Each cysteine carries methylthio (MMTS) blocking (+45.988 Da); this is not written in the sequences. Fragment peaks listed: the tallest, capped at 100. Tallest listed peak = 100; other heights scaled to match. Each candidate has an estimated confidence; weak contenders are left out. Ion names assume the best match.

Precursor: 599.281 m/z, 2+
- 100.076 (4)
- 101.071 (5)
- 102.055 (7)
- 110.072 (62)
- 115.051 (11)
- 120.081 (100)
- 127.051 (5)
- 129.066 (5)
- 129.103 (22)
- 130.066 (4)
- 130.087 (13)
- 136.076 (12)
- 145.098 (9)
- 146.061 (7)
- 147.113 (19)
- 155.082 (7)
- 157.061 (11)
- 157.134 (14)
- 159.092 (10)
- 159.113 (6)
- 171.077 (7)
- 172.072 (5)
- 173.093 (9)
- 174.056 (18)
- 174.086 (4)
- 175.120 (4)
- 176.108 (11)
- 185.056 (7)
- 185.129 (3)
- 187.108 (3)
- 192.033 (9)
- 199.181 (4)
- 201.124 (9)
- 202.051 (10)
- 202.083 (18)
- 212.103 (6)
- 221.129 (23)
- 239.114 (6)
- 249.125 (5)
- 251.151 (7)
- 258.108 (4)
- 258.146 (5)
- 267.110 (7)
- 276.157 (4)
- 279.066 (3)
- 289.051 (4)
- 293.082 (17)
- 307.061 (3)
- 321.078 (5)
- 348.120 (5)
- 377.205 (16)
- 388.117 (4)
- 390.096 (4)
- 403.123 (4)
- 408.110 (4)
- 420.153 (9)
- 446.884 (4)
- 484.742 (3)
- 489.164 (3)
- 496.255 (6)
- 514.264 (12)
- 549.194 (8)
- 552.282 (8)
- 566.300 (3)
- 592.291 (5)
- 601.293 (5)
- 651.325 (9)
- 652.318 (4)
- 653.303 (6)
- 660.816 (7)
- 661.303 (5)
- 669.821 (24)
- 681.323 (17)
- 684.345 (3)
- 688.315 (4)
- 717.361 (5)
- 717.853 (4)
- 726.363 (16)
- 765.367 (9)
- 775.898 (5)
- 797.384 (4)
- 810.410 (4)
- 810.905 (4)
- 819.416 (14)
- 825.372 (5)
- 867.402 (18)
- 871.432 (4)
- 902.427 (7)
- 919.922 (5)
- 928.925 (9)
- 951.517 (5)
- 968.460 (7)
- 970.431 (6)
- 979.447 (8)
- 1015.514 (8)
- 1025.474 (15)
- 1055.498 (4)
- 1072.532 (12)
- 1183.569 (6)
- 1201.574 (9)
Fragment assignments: [(102.055, "immonium E"), (120.081, "immonium F"), (145.098, "a2"), (155.082, "b2-H2O"), (159.092, "immonium W"), (173.093, "b2"), (175.120, "y1"), (212.103, "b3-H2O"), (552.282, "y4"), (681.323, "y5"), (867.402, "y6"), (968.460, "y7"), (1025.474, "y8")]
Top hit: ATGTWEETFR
Posterior probability: 0.99
Modified residues: none | Calculated mass: 1196.5462 Da | Intensity explained: 23% | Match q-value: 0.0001 | Organism: Saccharomyces cerevisiae | Precursor neutral mass: 1196.547 Da

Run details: The sample derives from Saccharomyces cerevisiae. Experimental condition: material: mitochondria; method: Orbitrap Exploris 480, DDA positive mode. Enzyme: trypsin.